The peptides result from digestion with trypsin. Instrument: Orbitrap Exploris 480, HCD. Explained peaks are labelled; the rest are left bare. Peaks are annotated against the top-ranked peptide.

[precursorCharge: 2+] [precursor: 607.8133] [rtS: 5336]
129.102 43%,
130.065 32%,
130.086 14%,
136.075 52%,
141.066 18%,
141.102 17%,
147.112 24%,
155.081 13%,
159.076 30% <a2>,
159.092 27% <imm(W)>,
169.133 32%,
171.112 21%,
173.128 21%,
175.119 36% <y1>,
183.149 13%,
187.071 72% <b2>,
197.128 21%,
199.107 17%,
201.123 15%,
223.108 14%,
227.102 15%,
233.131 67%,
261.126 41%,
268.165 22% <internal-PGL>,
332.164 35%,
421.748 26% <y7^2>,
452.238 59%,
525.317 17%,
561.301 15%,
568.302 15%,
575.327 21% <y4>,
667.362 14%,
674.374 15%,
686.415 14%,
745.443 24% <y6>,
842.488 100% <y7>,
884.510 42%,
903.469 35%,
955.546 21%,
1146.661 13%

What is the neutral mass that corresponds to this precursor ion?
Take the m/z, subtract 1.00728, multiply what remains by 2, and you get 1213.612 Da.

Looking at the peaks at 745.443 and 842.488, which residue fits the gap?
Subtraction gives 97.045, which matches the residue mass of proline (P) (97.053).

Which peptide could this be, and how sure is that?
ADADPGLTWLR - 0.99

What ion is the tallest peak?
That's y7 at m/z 842.488, in other words the last 7 residues (PGLTWLR), charge 1+.